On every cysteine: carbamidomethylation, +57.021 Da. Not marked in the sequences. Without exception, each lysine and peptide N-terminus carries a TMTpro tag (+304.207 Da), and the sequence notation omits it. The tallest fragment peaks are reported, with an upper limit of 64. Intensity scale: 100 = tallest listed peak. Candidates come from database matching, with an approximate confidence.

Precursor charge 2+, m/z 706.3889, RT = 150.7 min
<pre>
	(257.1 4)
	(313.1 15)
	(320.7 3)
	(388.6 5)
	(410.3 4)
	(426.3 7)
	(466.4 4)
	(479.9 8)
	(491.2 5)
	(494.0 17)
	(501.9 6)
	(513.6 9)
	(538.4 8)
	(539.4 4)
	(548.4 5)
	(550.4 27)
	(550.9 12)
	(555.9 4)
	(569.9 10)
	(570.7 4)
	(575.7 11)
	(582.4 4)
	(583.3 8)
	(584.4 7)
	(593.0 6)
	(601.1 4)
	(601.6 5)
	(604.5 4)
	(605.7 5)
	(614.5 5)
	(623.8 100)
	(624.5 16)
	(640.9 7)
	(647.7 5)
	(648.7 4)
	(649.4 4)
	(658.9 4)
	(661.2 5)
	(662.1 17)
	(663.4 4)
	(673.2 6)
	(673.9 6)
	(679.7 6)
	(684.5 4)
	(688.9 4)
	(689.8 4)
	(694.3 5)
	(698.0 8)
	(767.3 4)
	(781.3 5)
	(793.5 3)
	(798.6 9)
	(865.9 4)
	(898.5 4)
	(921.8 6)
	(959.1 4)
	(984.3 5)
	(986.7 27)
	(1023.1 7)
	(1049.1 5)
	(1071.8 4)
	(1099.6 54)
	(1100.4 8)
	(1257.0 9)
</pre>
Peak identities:
mz,ion
313.1,y2 +FF
426.3,y3 +I
491.2,b1 +W
548.4,b2 +G
986.7,b6
1099.6,b7 +I
Possible sequences:
1) WGPNNIIFF - very high
Modifications: only the fixed ones | Matched intensity: 19% | Cleavages seen: 4 of 8 | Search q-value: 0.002 | Organism: Mus musculus | Residues the ladder does not order: P3-I6

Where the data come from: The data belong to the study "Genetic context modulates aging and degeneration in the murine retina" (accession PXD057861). Species of origin: Mus musculus. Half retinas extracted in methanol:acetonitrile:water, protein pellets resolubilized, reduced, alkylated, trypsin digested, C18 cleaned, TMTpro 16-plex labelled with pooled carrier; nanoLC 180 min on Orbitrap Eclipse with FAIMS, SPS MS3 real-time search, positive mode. The sample: material: retina; mixed conditions: nine mouse strains at 4, 12 and 18 months, both sexes, plus pooled carrier channel. The protein sample was treated with trypsin for digestion. Instrument = Orbitrap Eclipse; fragmentation = CID. MS2 resolution: low (0.5 m/z tolerance).